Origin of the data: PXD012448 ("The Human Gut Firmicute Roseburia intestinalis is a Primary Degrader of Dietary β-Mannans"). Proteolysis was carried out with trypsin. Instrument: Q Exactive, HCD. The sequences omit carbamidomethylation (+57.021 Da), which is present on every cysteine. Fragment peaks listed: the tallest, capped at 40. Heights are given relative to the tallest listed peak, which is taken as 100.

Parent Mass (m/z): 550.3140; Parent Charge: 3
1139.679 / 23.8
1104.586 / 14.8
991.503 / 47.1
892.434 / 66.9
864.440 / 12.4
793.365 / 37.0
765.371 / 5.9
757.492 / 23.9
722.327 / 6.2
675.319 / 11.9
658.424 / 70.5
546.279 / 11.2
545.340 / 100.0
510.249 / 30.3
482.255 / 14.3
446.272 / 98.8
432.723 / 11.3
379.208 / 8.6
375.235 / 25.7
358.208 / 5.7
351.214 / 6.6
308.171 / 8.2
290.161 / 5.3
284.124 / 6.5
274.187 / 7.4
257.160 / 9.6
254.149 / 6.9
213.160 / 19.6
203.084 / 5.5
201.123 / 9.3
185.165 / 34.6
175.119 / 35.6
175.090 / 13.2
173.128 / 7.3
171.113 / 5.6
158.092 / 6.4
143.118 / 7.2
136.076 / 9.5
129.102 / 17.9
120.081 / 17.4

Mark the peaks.
143.118: int(GL-28), 158.092: y1-17, 171.113: int(GL), 173.128: int(TV-28), 175.090: a2, 175.119: y1, 185.165: int(VL-28), 201.123: int(TV), 203.084: b2, 213.160: int(VL), 257.160: y2-17, 274.187: y2, 284.124: int(PDA), 308.171: int(GLH), 358.208: y3-17, 375.235: y3, 379.208: int(AGLH), 446.272: y4, 482.255: a5, 510.249: b5, 545.340: y5, 658.424: y6, 722.327: b7, 757.492: y7, 765.371: a8, 793.365: b8, 864.440: a9, 892.434: b9, 991.503: b10, 1104.586: b11, 1139.679: y11

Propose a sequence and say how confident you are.
1. MAGLHPDAVVLVATVR (prob. 0.99)

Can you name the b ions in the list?
b2, b5, b7, b8, b9, b10 and b11.

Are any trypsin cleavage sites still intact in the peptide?
No missed sites.

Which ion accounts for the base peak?
What appears at m/z 545.340 is y5, namely the last 5 residues (VATVR), charge 1+.

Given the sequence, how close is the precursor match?
The error is +4.3 ppm relative to the theoretical m/z of 550.3116.